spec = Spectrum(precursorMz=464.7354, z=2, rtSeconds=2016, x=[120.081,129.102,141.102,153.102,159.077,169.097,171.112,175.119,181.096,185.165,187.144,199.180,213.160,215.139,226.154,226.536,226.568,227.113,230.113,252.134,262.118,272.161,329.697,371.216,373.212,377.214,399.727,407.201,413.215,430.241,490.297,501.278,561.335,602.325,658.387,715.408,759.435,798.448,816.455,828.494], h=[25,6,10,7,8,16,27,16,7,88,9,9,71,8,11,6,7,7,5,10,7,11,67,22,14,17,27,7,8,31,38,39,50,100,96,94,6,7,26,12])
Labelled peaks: -
Ranking: unknown
Observed mass: 927.456 Da

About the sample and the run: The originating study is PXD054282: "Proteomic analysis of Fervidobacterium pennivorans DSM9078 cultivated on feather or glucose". The sample under study is from Fervidobacterium pennivorans DSM 9078. Recorded for this sample: strain: DSM 9078; genome: CP003260. Protease: trypsin. Instrument of acquisition: Orbitrap Exploris 480.